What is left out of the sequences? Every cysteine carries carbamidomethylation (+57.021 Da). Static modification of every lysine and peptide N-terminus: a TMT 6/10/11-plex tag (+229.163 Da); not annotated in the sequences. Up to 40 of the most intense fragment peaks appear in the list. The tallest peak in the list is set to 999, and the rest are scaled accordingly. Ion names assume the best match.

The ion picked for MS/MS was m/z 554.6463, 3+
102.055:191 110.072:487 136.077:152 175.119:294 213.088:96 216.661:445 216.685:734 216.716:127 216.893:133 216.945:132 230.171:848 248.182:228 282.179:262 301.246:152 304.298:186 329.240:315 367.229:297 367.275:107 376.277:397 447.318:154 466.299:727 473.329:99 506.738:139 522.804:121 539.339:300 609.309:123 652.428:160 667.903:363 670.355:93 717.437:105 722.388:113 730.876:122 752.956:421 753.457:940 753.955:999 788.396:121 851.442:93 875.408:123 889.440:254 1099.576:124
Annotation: 175.119 y1; 788.396 y6; 889.440 y7; 1099.576 y9; 367.229 b1; 466.299 b2; 282.179 b3++; 102.055 immonium E; 110.072 immonium H; 230.171 whole tag
Ranked matches: {"HVPPLTEEQLNR": 0.99}
Modifications: only the fixed ones; Elemental formula: C70[13C]4H121N20[15N]O22; Theoretical neutral mass: 1660.9100 Da; Error: +4.3 ppm; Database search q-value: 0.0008; Protein match: CTD small phosphatase-like protein 2 (Ctdspl2, Q5XIK8); Location: 262-273; Precursor neutral mass: 1660.917 Da; Order not fixed by the main ion series: P4-L5, E7-N11

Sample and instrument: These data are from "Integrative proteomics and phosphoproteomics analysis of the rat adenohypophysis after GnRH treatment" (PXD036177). The sample material stems from Rattus norvegicus. Experimental condition: material: adenohypophysis; multiplexed conditions: negative control and GnRH (gonadorelin) treated. Proteolysis: trypsin. Spectra from Q Exactive HF, fragmentation method HCD.